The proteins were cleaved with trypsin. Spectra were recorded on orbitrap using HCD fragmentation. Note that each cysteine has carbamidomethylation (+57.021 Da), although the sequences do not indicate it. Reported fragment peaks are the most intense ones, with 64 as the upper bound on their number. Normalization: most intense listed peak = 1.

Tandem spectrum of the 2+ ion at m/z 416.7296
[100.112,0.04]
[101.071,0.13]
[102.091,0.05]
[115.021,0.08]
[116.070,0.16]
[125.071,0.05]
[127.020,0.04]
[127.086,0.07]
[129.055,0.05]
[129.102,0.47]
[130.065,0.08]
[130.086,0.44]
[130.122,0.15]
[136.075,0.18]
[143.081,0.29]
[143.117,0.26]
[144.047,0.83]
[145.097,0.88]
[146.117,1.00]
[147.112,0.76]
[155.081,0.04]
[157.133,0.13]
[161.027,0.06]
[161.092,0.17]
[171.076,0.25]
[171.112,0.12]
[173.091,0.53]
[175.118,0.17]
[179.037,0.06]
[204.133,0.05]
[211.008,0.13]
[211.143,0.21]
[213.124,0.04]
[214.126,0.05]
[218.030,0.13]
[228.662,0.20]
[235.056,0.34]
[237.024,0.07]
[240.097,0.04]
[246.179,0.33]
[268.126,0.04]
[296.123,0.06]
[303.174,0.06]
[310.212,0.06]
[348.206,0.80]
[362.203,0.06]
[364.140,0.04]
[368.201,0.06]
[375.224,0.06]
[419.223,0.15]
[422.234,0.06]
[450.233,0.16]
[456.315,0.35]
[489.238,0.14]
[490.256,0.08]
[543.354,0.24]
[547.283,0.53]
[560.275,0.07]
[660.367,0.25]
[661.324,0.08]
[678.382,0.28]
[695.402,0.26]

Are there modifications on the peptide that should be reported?
No modifications to list.

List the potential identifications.
TALGAGGTGK
Estimated probability: 99%

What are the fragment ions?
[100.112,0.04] ?
[101.071,0.13] ?
[102.091,0.05] ?
[115.021,0.08] ?
[116.070,0.16] ?
[125.071,0.05] ?
[127.020,0.04] ?
[127.086,0.07] ?
[129.055,0.05] ?
[129.102,0.47] y1-H2O
[130.065,0.08] ?
[130.086,0.44] y1-NH3
[130.122,0.15] ?
[136.075,0.18] ?
[143.081,0.29] ?
[143.117,0.26] ?
[144.047,0.83] ?
[145.097,0.88] a2
[146.117,1.00] ?
[147.112,0.76] y1
[155.081,0.04] b2-H2O
[157.133,0.13] ?
[161.027,0.06] ?
[161.092,0.17] ?
[171.076,0.25] ?
[171.112,0.12] ?
[173.091,0.53] b2
[175.118,0.17] ?
[179.037,0.06] ?
[204.133,0.05] y2
[211.008,0.13] ?
[211.143,0.21] ?
[213.124,0.04] ?
[214.126,0.05] ?
[218.030,0.13] ?
[228.662,0.20] ?
[235.056,0.34] ?
[237.024,0.07] ?
[240.097,0.04] ?
[246.179,0.33] ?
[268.126,0.04] ?
[296.123,0.06] ?
[303.174,0.06] ?
[310.212,0.06] ?
[348.206,0.80] ?
[362.203,0.06] y4
[364.140,0.04] ?
[368.201,0.06] ?
[375.224,0.06] ?
[419.223,0.15] y5
[422.234,0.06] ?
[450.233,0.16] ?
[456.315,0.35] ?
[489.238,0.14] ?
[490.256,0.08] y6
[543.354,0.24] ?
[547.283,0.53] y7
[560.275,0.07] ?
[660.367,0.25] y8
[661.324,0.08] ?
[678.382,0.28] ?
[695.402,0.26] ?